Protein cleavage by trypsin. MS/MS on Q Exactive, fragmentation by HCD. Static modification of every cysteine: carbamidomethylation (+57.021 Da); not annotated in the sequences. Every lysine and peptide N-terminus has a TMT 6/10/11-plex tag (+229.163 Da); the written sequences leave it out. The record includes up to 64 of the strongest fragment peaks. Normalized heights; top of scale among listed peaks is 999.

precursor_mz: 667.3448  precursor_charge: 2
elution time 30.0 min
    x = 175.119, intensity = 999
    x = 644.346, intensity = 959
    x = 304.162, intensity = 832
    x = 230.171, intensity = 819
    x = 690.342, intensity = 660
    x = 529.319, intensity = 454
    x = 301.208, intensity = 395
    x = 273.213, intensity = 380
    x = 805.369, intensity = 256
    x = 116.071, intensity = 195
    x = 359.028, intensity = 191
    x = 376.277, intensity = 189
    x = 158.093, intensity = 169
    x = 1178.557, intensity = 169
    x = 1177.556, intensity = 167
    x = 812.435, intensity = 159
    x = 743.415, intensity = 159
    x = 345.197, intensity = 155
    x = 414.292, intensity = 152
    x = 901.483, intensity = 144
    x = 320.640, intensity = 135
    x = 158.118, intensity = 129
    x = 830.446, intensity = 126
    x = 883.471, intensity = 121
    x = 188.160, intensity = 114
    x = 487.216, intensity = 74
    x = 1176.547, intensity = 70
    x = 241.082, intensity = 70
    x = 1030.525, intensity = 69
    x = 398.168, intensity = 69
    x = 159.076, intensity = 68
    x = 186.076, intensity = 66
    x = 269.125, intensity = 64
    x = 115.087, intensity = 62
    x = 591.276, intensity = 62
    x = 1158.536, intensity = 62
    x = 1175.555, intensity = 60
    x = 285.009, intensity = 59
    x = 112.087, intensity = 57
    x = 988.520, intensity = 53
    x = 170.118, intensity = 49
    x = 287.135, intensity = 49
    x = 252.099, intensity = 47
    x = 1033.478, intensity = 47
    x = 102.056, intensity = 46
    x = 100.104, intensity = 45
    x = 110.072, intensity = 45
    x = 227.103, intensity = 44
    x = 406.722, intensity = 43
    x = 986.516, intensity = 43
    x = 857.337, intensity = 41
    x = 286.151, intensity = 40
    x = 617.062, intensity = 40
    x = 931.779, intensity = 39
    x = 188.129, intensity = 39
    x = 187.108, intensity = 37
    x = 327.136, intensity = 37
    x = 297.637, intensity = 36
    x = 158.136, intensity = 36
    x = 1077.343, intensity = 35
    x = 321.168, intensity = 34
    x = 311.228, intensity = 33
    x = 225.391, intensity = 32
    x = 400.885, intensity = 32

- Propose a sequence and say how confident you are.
  ALDDVSAEER - 99%

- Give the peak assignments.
  imm(E) at 102.056 | imm(R-NH3) at 112.087 | y1-NH3 at 158.093 | int. SA at 159.076 | y1 at 175.119 | int. VS at 187.108 | whole tag at 230.171 | a1 at 273.213 | y2-H2O at 286.151 | y2-NH3 at 287.135 | b1 at 301.208 | y2 at 304.162 | b2 at 414.292 | y4-NH3 at 487.216 | b3 at 529.319 | y5 at 591.276 | b4 at 644.346 | y6 at 690.342 | b5 at 743.415 | y7 at 805.369 | b6-H2O at 812.435 | b6 at 830.446 | b7-H2O at 883.471 | b7 at 901.483 | b8 at 1030.525 | y9 at 1033.478

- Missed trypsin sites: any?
  None were missed.